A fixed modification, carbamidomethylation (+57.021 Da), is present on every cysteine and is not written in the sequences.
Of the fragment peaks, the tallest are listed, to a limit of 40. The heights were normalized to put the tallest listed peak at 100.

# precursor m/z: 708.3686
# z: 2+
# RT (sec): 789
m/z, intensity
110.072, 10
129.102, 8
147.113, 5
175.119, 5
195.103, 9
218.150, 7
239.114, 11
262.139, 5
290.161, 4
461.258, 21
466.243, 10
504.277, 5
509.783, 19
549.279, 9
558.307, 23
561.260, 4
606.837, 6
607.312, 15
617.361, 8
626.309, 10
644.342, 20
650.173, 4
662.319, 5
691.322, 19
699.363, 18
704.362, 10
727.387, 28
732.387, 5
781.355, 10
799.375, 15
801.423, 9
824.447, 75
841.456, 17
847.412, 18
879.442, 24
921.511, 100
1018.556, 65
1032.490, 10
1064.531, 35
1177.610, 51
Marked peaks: 147.113 is y1 +K | 262.139 is y2 +D | 504.277 is y4 +NK | 617.361 is y5 +L | 732.387 is y6 +D | 1064.531 is y9 +GQF | 1177.610 is y10 +L | 239.114 is b2 +HT | 799.375 is b7 | 129.102 is y1-18 | 781.355 is b7-18 | 626.309 is b11-18^2 | 699.363 is precursor-18^2 | 110.072 is imm H
Suggested sequence: HTLGQFDLNKDK
Est. probability: 0.99
Modifications: none
Molecular formula: C62H98N18O20
Mass error: +1.5 ppm
Matched intensity: 27%
Bonds covered: 7 of 11
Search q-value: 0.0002
Protein: Succinate dehydrogenase [ubiquinone] flavoprotein subunit, mitochondrial (PPAR00522_LOCUS1263, A0A7S0UQ10)
Residues: 584-595
Residues the ladder does not order: H1-T2, G4-F6, N9-K10

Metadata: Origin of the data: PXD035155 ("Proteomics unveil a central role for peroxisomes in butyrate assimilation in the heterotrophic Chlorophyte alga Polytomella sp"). The sample analysed here came from Polytomella sp. SAG 198.80. The study asks which metabolic pathways let the non-photosynthetic green alga Polytomella sp. assimilate butyrate, a volatile fatty acid found in dark fermentation effluents. Cells were grown on acetate or butyrate at 1 gC/L, sampled in exponential phase and compared by label-free quantitative proteomics, with three biological replicates per carbon source. Conditions of this sample: strain: SAG 198.80; material: cells; medium: HBP medium with butyrate (1 gC/L); time: exponential growth phase. The proteins were cleaved with trypsin. Instrument of acquisition: Q Exactive HF.